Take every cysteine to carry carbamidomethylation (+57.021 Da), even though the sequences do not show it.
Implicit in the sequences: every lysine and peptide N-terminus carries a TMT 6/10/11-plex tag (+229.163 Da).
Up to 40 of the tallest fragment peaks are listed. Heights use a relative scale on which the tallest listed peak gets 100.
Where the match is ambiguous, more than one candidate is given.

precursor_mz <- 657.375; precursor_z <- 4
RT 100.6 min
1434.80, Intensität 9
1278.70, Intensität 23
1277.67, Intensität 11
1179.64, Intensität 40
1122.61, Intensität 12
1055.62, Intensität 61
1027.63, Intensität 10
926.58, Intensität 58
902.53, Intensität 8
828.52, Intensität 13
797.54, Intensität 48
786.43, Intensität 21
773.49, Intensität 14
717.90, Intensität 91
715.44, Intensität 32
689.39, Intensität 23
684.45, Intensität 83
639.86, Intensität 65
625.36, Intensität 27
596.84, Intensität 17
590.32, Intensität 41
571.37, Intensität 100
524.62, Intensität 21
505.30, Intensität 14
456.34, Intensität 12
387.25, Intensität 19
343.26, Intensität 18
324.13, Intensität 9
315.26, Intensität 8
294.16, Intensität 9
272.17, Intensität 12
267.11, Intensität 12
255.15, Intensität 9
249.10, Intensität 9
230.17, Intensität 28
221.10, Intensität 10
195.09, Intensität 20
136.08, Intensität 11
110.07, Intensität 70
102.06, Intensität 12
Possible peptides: {"LIDLLEEHGVVGGYEGSKPR": 0.99}
Mods: only the fixed ones; Elemental formula: C112[13C]8H194N28[15N]2O35; Theoretical neutral mass: 2625.4532 Da; Matched intensity: 93%; Source protein: Cell divisionFtsK/SpoIIIE (Dhaf_2954, B8FYQ4); Neutral mass: 2625.471 Da; Order taken from the database: G13-Y14, G16-K18, P19-R20
Explained peaks:
1434.80, Intensität 9 y12+
1278.70, Intensität 23 y10+
1277.67, Intensität 11 unknown
1179.64, Intensität 40 y9+
1122.61, Intensität 12 y8+
1055.62, Intensität 61 b7+
1027.63, Intensität 10 a7+
926.58, Intensität 58 b6+
902.53, Intensität 8 y6+
828.52, Intensität 13 unknown
797.54, Intensität 48 b5+
786.43, Intensität 21 y13++
773.49, Intensität 14 y5+
717.90, Intensität 91 y12++
715.44, Intensität 32 unknown
689.39, Intensität 23 y11++
684.45, Intensität 83 b4+
639.86, Intensität 65 y10++
625.36, Intensität 27 b9++
596.84, Intensität 17 b8++
590.32, Intensität 41 y9++
571.37, Intensität 100 b3+
524.62, Intensität 21 y13+++
505.30, Intensität 14 unknown
456.34, Intensität 12 b2+
387.25, Intensität 19 y5++
343.26, Intensität 18 b1+
324.13, Intensität 9 EHG internal
315.26, Intensität 8 a1+
294.16, Intensität 9 HGV internal
272.17, Intensität 12 y2+
267.11, Intensität 12 EH internal
255.15, Intensität 9 y2-NH3+
249.10, Intensität 9 EH-H2O internal
230.17, Intensität 28 tag ion
221.10, Intensität 10 unknown
195.09, Intensität 20 HG internal
136.08, Intensität 11 Imm-Y
110.07, Intensität 70 Imm-H
102.06, Intensität 12 Imm-E

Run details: Species: Desulfitobacterium hafniense DCB-2. Sample details: strain: DCB-2; material: cells; extract: OFF-Gel peptide fraction; fraction: 03. Proteolytic enzyme: trypsin. Instrument: Orbitrap Fusion Lumos, HCD.